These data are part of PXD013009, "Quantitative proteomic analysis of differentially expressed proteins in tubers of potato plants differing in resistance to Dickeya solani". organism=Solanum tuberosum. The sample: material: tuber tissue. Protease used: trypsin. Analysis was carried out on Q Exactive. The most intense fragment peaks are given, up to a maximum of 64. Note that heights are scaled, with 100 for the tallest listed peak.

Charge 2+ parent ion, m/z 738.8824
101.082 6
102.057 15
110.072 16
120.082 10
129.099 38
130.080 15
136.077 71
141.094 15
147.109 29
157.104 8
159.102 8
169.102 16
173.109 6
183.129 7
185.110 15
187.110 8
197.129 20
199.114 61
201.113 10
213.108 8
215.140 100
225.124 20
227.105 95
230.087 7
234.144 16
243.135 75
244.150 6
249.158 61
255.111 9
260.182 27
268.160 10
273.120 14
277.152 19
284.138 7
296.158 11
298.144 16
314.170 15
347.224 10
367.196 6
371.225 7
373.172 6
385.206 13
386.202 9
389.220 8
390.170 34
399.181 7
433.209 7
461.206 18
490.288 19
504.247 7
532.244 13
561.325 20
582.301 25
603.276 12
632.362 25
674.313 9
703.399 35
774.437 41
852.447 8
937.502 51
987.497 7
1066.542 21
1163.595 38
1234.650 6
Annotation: 490.288 [y4] | 561.325 [y5] | 632.362 [y6] | 703.399 [y7] | 774.437 [y8] | 937.502 [y9] | 1066.542 [y10] | 1163.595 [y11] | 582.301 [y11^2+] | 243.135 [b2] | 314.170 [b3] | 371.225 [y3-18] | 225.124 [b2-18] | 296.158 [b3-18] | 102.057 [a1] | 215.140 [a2] | 227.105 [int(PE)] | 373.172 [int(AATE)] | 461.206 [int(APEY)] | 532.244 [int(PEYAA)] | 603.276 [int(PEYAAA)] | 136.077 [Y immonium]
Possible sequences:
* ELAPEYAAAATELK | 99%
Calculated mass: 1475.7508 Da
Matched intensity: 54%
Neutral mass: 1475.750 Da